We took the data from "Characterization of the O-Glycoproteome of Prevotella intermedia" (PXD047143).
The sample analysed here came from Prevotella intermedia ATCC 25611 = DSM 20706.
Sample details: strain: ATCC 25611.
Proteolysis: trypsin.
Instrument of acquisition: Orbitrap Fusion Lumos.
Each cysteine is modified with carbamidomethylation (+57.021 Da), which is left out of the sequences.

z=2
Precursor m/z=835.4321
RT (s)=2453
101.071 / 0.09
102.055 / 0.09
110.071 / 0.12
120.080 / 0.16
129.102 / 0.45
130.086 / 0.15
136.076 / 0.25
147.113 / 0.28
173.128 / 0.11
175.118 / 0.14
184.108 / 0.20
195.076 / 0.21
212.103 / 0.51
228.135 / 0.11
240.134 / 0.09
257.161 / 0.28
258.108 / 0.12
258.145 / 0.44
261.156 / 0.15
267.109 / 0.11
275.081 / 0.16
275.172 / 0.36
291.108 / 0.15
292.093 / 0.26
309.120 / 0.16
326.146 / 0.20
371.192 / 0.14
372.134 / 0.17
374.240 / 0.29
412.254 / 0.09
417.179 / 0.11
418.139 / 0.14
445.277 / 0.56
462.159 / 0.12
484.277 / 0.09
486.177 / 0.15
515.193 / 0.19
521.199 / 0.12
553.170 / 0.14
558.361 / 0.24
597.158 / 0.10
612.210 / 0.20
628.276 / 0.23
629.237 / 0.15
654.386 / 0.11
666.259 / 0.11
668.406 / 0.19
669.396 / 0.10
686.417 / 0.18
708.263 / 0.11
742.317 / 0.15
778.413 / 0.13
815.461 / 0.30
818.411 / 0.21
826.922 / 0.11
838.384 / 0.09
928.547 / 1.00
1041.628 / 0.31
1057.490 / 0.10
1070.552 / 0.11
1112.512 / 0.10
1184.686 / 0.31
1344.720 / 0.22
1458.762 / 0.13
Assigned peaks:
| m/z | ion |
|---|---|
| 147.113 | y1 |
| 275.172 | y2 |
| 374.240 | y3 |
| 445.277 | y4 |
| 558.361 | y5 |
| 686.417 | y6 |
| 815.461 | y7 |
| 928.547 | y8 |
| 1041.628 | y9 |
| 1184.686 | y10 |
| 1344.720 | y11 |
| 1458.762 | y12 |
| 778.413 | y13++ |
| 212.103 | b2 |
| 326.146 | b3 |
| 486.177 | b4 |
| 629.237 | b5 |
| 742.317 | b6 |
| 1112.512 | b9 |
| 129.102 | y1-H2O |
| 130.086 | y1-NH3 |
| 257.161 | y2-H2O |
| 258.145 | y2-NH3 |
| 669.396 | y6-NH3 |
| 195.076 | b2-NH3 |
| 309.120 | b3-NH3 |
| 612.210 | b5-NH3 |
| 838.384 | b7-NH3 |
| 184.108 | a2 |
| 826.922 | prec-NH3++ |
| 228.135 | int VQ |
| 258.108 | int EQ |
| 275.081 | int NC |
| 371.192 | int LEQ |
| 372.134 | int PNC |
| 412.254 | int QIAV |
| 417.179 | int CE[Methyl]I |
| 418.139 | int NCE[Methyl] |
| 484.277 | int ILEQ |
| 515.193 | int PNCE[Methyl] |
| 628.276 | int PNCE[Methyl]I |
| 101.071 | immonium Q |
| 102.055 | immonium E |
Shortlist:
1. NPNCE[Methyl]ILEQIAVQK [90%]
Modifications: methylation on E5; Formula: C71H120N20O24S; Monoisotopic mass: 1668.8505 Da; Precursor error: -0.5 ppm; Matched intensity: 77%; Cleavages seen: 13 of 13; Order not shown by the fragments: none